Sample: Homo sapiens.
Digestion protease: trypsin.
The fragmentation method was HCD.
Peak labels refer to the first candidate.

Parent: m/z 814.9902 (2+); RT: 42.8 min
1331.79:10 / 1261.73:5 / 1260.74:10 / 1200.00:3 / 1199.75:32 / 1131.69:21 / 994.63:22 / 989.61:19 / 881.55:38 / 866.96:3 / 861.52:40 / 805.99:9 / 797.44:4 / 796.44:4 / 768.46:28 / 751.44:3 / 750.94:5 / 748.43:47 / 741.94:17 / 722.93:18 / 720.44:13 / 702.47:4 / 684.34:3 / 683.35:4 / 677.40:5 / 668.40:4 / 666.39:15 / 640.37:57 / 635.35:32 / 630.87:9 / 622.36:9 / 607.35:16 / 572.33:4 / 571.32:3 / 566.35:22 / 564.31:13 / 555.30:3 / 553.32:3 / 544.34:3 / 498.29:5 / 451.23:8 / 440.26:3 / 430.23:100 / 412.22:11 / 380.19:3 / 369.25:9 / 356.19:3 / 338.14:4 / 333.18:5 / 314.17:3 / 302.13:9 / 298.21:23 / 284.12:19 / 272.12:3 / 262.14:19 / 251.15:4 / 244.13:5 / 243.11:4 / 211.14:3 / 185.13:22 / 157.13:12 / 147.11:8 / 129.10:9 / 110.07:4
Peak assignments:
- y(1), 147.11
- y(2), 262.14
- y(3), 333.18
- y(4), 430.23
- y(6), 640.37
- y(7), 768.46
- y(8), 881.55
- y(9), 994.63
- y(10), 1131.69
- y(10)²⁺, 566.35
- y(11), 1260.74
- y(11)²⁺, 630.87
- y(12), 1331.79
- y(12)²⁺, 666.39
- y(13)²⁺, 722.93
- b(2), 185.13
- b(3), 298.21
- b(4), 369.25
- b(5), 498.29
- b(6), 635.35
- b(7), 748.43
- b(8), 861.52
- b(9), 989.61
- b(11), 1199.75
- b(14)²⁺, 741.94
- y(1)-H2O, 129.10
- y(2)-H2O, 244.13
- y(4)-H2O, 412.22
- y(6)-H2O, 622.36
- y(7)-NH3, 751.44
- a(2), 157.13
- a(7), 720.44
- parent-H2O²⁺, 805.99
- internal-PL, 211.14
- internal-HL, 251.15
- internal-PAD, 284.12
- internal-LAE, 314.17
- internal-AEH, 338.14
- internal-LAEH, 451.23
- immonium H, 110.07
Interpretation: ALLAEHLLKPLPADK
Estimated confidence: near certain
PTMs: none; Calculated monoisotopic mass: 1627.9661 Da; Bonds covered: 12 of 14; Organism: Homo sapiens; Precursor neutral mass: 1627.966 Da; Order not fixed by the main ion series: A1-L2, P10-L11